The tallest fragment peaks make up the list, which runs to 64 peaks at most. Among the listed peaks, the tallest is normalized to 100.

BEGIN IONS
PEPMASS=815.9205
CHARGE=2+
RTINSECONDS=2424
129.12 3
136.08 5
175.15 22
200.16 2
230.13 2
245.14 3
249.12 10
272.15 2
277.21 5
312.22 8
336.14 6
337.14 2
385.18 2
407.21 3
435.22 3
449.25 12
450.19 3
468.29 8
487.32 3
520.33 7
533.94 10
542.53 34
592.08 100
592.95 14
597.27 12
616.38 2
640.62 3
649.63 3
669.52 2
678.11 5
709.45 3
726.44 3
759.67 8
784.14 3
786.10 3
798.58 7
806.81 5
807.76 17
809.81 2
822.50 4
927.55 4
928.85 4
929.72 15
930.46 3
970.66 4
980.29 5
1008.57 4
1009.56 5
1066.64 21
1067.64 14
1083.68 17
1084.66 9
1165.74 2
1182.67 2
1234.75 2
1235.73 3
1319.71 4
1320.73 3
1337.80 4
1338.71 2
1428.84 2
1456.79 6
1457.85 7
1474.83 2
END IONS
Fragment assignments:
- y9++, 592.08
- y8++, 542.53
- y1, 175.15
- y8-NH3, 1066.64
- y8, 1083.68
- parent-NH3++, 807.76
- y8-NH3 isotope, 1067.64
- b4, 449.25
- y4, 597.27
- a2, 249.12
- y8 isotope, 1084.66
- y3, 468.29
- y2, 312.22
- a5, 520.33
- b12 isotope, 1457.85
- b12, 1456.79
- immonium Y, 136.08
- b2, 277.21
- b11, 1319.71
- y6-NH3, 822.50
- y5-NH3, 709.45
- y5, 726.44
- b11 isotope, 1320.73
- b4 isotope, 450.19
- a12, 1428.84
- y9-NH3, 1165.74
- y9, 1182.67
Proposed peptide: LYGDVPFIEERHR - 99%
Modified residues: none
Chemical formula: C74H111N21O21
Explained intensity: 68%
Bonds covered: 8 of 12
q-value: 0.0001
Protein match: CTP synthase 2 (CTPS2, Q9NRF8)

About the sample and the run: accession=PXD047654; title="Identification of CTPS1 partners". The sample was taken from Homo sapiens. The sample: strain: HEK293T; material: cells; extract: GFP-Trap immunoprecipitate, on-bead tryptic digest. Digestion: trypsin. Measured on Orbitrap Fusion (HCD). Low-resolution MS/MS; allow 0.5 m/z on fragment masses.